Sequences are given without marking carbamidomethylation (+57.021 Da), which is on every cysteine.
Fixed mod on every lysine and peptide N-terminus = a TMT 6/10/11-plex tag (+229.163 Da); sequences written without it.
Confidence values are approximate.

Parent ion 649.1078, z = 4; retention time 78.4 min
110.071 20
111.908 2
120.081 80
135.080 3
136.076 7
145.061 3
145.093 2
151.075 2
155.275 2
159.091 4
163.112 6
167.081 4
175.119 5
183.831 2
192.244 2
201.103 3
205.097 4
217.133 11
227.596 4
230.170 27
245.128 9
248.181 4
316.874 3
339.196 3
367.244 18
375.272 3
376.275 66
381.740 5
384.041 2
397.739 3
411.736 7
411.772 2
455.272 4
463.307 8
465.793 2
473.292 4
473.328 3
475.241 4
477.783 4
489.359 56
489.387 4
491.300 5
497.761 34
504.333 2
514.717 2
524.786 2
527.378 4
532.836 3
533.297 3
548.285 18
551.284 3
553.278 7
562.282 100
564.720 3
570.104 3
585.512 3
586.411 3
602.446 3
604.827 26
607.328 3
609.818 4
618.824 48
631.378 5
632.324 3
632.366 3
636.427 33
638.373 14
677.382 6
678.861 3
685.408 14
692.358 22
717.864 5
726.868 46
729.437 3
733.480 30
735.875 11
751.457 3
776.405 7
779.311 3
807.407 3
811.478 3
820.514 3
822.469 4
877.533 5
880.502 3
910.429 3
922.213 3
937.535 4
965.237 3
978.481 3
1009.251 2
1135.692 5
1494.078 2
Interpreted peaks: y1 +K (376.28), y2 +L (489.36), y3 +F (636.43), y4 +P (733.48), y4++ (367.24), y5 +S (820.51), y6 +G (877.53), b5 (685.41), b6 +H (822.47), b6++ (411.74), b8++ +GD (497.76), b9++ +E (562.28), b10++ +I (618.82), b11++ +F (692.36), b12++ +S (735.88), b9-H2O++ (553.28), b10-H2O++ (609.82), b12-H2O++ (726.87), b13-H2O++ (776.41), int GS (145.06), int FG (205.10), int PF-CO (217.13), int PF (245.13), Imm-H (110.07), Imm-F (120.08), cleaved tag (230.17)
Best match: AVIGDHGDEIFSVFGSPFLK [99%]
PTMs: only the fixed ones; Formula: C116[13C]8H187N25[15N]2O33; Calculated mass: 2592.3994 Da; Precursor mass error: +1.0 ppm; Bonds covered: 13 of 19; Precursor neutral mass: 2592.402 Da; Stretches of unproven order: A1-D5, G7-D8, V13-F14

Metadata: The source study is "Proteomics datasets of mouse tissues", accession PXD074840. The sample analysed here came from Mus musculus. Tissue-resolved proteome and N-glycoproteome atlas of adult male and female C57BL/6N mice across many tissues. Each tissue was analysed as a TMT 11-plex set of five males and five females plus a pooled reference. Enzyme: trypsin. Spectra were acquired by HCD fragmentation; the instrument was Orbitrap Exploris 240.